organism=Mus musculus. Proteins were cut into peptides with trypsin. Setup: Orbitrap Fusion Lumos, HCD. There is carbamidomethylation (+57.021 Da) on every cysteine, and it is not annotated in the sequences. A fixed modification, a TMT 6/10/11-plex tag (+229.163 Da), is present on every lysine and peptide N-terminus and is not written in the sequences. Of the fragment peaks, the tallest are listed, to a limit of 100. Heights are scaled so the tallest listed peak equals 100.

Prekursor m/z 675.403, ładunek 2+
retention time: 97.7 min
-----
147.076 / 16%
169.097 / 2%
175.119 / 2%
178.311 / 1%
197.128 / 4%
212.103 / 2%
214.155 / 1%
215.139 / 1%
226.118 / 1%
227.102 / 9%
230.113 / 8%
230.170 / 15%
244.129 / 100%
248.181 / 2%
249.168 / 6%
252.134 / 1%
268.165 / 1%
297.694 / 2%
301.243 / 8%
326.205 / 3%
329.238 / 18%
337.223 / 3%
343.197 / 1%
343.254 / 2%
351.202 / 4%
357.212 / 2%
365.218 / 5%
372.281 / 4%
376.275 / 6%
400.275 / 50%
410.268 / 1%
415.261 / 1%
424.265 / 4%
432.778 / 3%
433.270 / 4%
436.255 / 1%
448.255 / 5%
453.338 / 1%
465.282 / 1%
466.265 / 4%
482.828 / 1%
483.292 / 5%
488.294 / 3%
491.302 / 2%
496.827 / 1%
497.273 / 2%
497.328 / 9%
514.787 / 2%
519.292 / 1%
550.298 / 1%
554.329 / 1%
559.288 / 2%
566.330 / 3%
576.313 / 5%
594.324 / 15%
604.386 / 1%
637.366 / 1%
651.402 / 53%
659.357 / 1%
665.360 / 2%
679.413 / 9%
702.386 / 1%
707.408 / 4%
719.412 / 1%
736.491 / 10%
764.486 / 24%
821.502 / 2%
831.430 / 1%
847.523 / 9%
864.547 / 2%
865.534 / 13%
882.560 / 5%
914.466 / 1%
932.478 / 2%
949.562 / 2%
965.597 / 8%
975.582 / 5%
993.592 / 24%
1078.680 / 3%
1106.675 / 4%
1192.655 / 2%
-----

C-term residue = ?
Glutamine, symbol Q.

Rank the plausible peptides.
{"VAPPGLTQIPQ": 0.99}

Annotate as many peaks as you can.
147.08 -> y1+; 244.13 -> y2+; 357.21 -> y3+; 329.24 -> b1+; 400.28 -> b2+; 497.33 -> b3+; 651.40 -> b5+; 764.49 -> b6+; 865.53 -> b7+; 993.59 -> b8+; 1106.68 -> b9+; 226.12 -> y2-H2O+; 227.10 -> y2-NH3+; 847.52 -> b7-H2O+; 975.58 -> b8-H2O+; 301.24 -> a1+; 372.28 -> a2+; 736.49 -> a6+; 965.60 -> a8+; 1078.68 -> a9+; 169.10 -> internal-AP; 197.13 -> internal-LT-H2O; 212.10 -> internal-TQ-H2O; 215.14 -> internal-LT; 230.11 -> internal-TQ; 252.13 -> internal-PPG; 268.17 -> internal-PGL; 343.20 -> internal-LTQ; 365.22 -> internal-PPGL; 466.27 -> internal-PPGLT; 497.27 -> internal-PGLTQ; 594.32 -> internal-PPGLTQ; 230.17 -> whole tag

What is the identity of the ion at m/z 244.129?
m/z 244.129 is identified as y2+, representing the last 2 residues (PQ), charge 1+.

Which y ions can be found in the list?
y1, y2 and y3.

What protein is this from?
Sodium/potassium-transporting ATPase subunit beta-1 (Atp1b1, P14094), residues 72 to 82.